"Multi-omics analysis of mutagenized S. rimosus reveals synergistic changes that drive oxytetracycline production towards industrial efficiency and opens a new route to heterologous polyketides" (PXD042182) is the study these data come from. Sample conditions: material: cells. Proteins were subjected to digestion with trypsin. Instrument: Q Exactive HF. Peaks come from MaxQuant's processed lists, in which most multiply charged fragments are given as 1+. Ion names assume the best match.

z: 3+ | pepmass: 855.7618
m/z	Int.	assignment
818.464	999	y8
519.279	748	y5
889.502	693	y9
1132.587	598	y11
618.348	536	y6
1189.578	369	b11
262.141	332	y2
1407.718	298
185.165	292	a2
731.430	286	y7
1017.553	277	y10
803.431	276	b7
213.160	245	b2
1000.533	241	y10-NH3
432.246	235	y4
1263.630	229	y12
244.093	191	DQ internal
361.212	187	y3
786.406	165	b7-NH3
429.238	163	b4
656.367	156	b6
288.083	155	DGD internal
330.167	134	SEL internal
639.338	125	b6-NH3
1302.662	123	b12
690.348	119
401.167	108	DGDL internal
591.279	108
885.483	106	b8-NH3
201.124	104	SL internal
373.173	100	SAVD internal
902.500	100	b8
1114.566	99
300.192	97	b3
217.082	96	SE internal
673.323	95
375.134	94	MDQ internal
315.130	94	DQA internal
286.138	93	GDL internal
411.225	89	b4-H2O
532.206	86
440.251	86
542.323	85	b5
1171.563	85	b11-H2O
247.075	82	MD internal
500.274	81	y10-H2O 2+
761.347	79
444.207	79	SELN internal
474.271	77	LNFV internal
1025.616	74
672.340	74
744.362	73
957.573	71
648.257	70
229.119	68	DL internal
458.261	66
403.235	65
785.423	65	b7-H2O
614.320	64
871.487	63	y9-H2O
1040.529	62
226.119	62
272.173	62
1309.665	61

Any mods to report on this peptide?
None to report.

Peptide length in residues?
Residues: 24.

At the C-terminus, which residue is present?
It is lysine (K).

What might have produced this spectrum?
LVSELNFVDGDLMDQASLVSAVDK
Estimated confidence: 99%

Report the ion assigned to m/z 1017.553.
m/z 1017.553 represents y10, namely the last 10 residues (QASLVSAVDK), charge 1+.

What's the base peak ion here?
For m/z 818.464, the assignment is y8: the last 8 residues (SLVSAVDK), charge 1+.